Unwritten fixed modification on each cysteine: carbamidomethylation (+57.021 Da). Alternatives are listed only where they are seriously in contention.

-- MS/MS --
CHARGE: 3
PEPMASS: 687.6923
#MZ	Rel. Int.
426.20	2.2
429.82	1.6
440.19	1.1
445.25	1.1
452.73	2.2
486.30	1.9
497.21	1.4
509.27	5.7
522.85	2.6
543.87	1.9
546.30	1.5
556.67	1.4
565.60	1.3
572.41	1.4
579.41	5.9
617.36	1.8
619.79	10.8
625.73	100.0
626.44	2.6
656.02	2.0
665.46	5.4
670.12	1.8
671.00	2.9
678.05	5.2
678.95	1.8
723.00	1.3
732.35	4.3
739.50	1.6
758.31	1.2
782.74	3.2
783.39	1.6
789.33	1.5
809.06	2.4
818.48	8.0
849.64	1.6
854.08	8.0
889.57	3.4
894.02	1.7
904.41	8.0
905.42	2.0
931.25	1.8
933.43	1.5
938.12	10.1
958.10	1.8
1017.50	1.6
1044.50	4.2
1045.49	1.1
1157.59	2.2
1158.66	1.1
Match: AEGGELMSRLLSENADLKK (highly likely, 90%)
Mods: none; Elemental formula: C86H149N25O31S; Theoretical neutral mass: 2060.0572 Da; Error: -1.0 ppm; Intensity explained: 14%; Backbone bonds with an ion: 2 of 18; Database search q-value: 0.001; Protein match: Speriolin-like protein (SPATC1L, Q9H0A9); Residues: 2-20; Order taken from the database: A1-L10, S12-K19
Fragment assignments: 904.41 = y8, 579.41 = b11^2, 509.27 = y9^2, 1044.50 = b10, 522.85 = b10^2, 1157.59 = b11, 426.20 = b5-H2O, 905.42 = y8+i, 1045.49 = b10+i, 1158.66 = b11+i

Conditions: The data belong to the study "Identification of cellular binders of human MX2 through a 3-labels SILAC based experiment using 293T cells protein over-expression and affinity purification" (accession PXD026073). The sample derives from Homo sapiens. Recorded for this sample: strain: 293T; material: cell lysate; extract: streptavidin affinity purification. Protein cleavage by trypsin. Source instrument: LTQ Orbitrap Velos. Fragments were measured at unit resolution, so match them within 0.5 m/z.